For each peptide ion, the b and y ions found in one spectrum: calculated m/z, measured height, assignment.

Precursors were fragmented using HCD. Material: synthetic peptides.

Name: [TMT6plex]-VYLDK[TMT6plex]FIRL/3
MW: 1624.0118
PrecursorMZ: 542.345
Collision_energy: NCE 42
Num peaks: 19
132.102 40 y1
288.203 120 y2
329.239 490 b1
401.287 50 y3
453.310 450 y5 2+
492.302 410 b2
510.824 90 y6 2+
539.339 999 b5 2+
548.355 60 y4
567.366 40 y7 2+
605.386 190 b3
612.873 589 b6 2+
648.898 180 y8 2+
669.415 220 b7 2+
720.413 559 b4
905.613 20 y5
1020.640 40 y6
1133.724 40 y7
1296.788 50 y8

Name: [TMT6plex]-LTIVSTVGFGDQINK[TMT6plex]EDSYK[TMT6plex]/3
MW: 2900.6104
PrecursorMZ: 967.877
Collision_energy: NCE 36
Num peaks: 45
343.254 719 b1
376.276 470 y1
444.302 829 b2
539.339 160 y2
557.386 809 b3
614.353 130 y6 2+
626.371 999 y3
656.454 809 b4
671.374 290 y7 2+
727.916 150 y8 2+
741.398 330 y4
743.486 350 b5
791.946 889 y9 2+
844.534 320 b6
849.459 110 y10 2+
870.441 270 y5
877.970 180 y11 2+
943.603 310 b7
951.504 190 y12 2+
980.015 549 y13 2+
1000.624 300 b8
1016.596 100 b15 2+
1029.549 240 y14 2+
1080.073 190 y15 2+
1081.117 130 b16 2+
1123.589 539 y16 2+
1138.631 440 b17 2+
1147.692 140 b9
1173.123 450 y17 2+
1182.147 60 b18 2+
1204.714 50 b10
1227.698 140 y6
1229.665 170 y18 2+
1263.678 70 b19 2+
1280.189 310 y19 2+
1319.741 380 b11
1341.741 300 y7
1447.799 70 b12
1454.826 70 y8
1560.883 50 b13
1582.884 70 y9
1674.926 30 b14
1754.932 50 y11
1902.001 30 y12
1959.022 50 y13

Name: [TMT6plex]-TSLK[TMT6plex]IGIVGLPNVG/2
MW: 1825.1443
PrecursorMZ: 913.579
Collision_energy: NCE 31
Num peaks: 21
289.151 20 y3
331.218 20 b1
386.203 440 y4
418.250 10 b2
499.287 20 y5
531.334 10 b3
586.394 130 b7 2+
635.929 240 b8 2+
655.377 10 y7
664.439 619 b9 2+
720.981 999 b10 2+
769.508 20 b11 2+
826.529 300 b12 2+
876.063 220 b13 2+
888.592 50 b4
1001.676 50 b5
1058.697 30 b6
1171.781 70 b7
1270.850 70 b8
1327.871 100 b9
1440.955 210 b10

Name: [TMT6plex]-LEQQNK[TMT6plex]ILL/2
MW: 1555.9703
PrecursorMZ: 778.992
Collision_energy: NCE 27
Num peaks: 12
343.254 200 b1
472.297 220 b2
600.355 400 b3
656.903 999 b7 2+
713.445 959 b8 2+
715.528 30 y4
728.414 40 b4
829.571 30 y5
842.457 20 b5
957.629 30 y6
1085.688 40 y7
1214.731 40 y8

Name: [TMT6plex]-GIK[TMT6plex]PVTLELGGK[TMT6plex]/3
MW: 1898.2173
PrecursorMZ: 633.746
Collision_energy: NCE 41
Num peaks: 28
287.192 250 b1
376.276 190 y1
379.270 450 b3 2+
400.276 260 b2
427.797 80 b4 2+
433.297 280 y2
477.331 500 b5 2+
490.319 999 y3
527.855 729 b6 2+
584.397 380 b7 2+
603.403 729 y4
648.918 649 b8 2+
705.460 80 b9 2+
732.445 390 y5
733.971 30 b10 2+
750.482 80 y10 2+
757.534 250 b3
762.482 20 b11 2+
807.024 20 y11 2+
845.529 230 y6
854.586 40 b4
946.577 210 y7
953.655 60 b5
1045.646 40 y8
1054.703 70 b6
1142.698 360 y9
1167.786 40 b7
1296.829 70 b8

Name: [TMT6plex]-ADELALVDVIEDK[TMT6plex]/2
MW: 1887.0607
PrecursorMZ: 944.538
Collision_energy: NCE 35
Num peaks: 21
301.207 222 b1
376.276 955 y1
416.234 633 b2
491.303 289 y2
545.277 522 b3
620.345 289 y3
658.361 511 b4
672.403 999 y10 2+
729.398 810 b5
733.429 211 y4
832.498 488 y5
842.482 400 b6
941.551 289 b7
947.525 300 y6
1046.593 166 y7
1056.578 411 b8
1155.646 100 b9
1159.677 189 y8
1230.714 89 y9
1268.730 111 b10
1512.799 100 b12

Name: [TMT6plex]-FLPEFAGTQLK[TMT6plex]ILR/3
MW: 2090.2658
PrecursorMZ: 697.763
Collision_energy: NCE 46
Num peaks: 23
175.119 353 y1
288.203 61 y2
377.239 999 b1
401.287 61 y3
490.323 645 b2
579.382 15 y8 2+
587.375 31 b3
614.901 15 y9 2+
716.418 430 b4
752.956 15 y11 2+
758.545 46 y4
801.482 77 y12 2+
863.486 92 b5
871.629 46 y5
934.524 46 b6
991.545 31 b7
999.688 46 y6
1100.735 31 y7
1157.757 108 y8
1228.794 92 y9
1375.862 77 y10
1504.905 46 y11
1601.958 61 y12

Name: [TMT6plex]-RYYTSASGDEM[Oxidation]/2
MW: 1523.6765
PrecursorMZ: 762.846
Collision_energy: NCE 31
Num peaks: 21
166.053 180 y1
295.096 70 y2
386.271 20 b1
410.123 10 y3
450.742 10 b5 2+
467.144 20 y4
486.261 50 b6 2+
529.777 50 b7 2+
554.176 30 y5
558.288 40 b8 2+
615.801 999 b9 2+
680.323 380 b10 2+
712.245 10 y7
712.398 20 b3
813.446 20 b4
900.478 10 b5
971.515 40 b6
1058.547 30 b7
1115.568 20 b8
1230.595 60 b9
1359.638 30 b10

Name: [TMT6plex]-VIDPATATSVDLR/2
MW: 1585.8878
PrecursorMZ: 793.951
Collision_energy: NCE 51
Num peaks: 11
175.119 829 y1
288.203 999 y2
329.239 500 b1
403.230 20 y3
442.323 130 b2
557.350 519 b3
589.330 10 y5
654.402 40 b4
725.440 60 b5
826.487 10 b6
1030.553 20 y10

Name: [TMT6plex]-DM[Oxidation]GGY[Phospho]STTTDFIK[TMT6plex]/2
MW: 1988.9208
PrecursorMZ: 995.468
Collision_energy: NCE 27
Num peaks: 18
345.197 519 b1
376.276 889 y1
489.360 180 y2
492.233 180 b2
549.254 80 b3
606.275 20 b4
636.428 999 y3
751.455 100 y4
849.305 60 b5
852.503 80 y5
936.337 20 b6
953.551 100 y6
1141.630 70 y8
1354.507 290 b10
1441.681 20 y10
1498.703 70 y11
1614.660 140 b12
1645.738 70 y12

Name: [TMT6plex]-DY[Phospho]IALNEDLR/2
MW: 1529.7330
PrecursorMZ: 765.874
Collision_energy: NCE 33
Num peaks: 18
175.119 150 y1
288.203 999 y2
345.197 80 b1
403.230 60 y3
532.273 10 y4
588.227 50 b2
646.315 50 y5
701.311 90 b3
759.400 30 y6
772.348 150 b4
830.437 40 y7
885.432 120 b5
943.521 20 y8
999.475 50 b6
1128.518 50 b7
1186.550 40 y9
1243.545 310 b8
1356.629 40 b9